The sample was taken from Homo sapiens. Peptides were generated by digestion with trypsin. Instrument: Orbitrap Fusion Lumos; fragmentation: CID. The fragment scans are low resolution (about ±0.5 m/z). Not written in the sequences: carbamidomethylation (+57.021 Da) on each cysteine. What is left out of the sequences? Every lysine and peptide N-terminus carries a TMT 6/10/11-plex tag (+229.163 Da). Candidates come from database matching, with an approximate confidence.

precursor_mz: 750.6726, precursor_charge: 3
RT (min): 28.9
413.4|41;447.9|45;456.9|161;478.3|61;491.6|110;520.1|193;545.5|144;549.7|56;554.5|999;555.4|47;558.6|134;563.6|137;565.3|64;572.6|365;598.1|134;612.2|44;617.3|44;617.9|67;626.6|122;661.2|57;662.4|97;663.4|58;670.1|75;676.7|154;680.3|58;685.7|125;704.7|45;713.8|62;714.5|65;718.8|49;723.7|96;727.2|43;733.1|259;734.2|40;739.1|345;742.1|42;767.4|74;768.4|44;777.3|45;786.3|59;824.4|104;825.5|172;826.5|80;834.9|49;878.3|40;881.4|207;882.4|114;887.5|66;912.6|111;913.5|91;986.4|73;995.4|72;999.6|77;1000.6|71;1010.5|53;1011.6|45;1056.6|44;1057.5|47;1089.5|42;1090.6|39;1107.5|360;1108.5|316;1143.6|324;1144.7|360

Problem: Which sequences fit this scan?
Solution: {"LATM(+15.99)YSSGSPEGGSDSSESR": "99%"}

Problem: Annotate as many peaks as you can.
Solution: 456.9: b6++, 478.3: y4, 545.5: y11-H2O++, 554.5: y11++, 565.3: y5, 572.6: b9++, 598.1: y12++, 626.6: y13++, 662.4: b4, 676.7: b11-H2O++, 680.3: y6, 685.7: b11++, 767.4: y7, 768.4: y7 isotope, 824.4: y8, 825.5: b5, 826.5: b5 isotope, 881.4: y9, 882.4: y9 isotope, 912.6: b6, 999.6: b7, 1010.5: y10, 1056.6: b8, 1089.5: y11-H2O, 1107.5: y11, 1108.5: y11 isotope, 1143.6: b9

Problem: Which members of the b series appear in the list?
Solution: b4, b5, b6, b7, b8, b9 and b11.

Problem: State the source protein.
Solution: E3 ubiquitin-protein ligase HECTD1 (HECTD1, Q9ULT8), residues 702 to 721.

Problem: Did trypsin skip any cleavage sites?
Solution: Zero missed sites.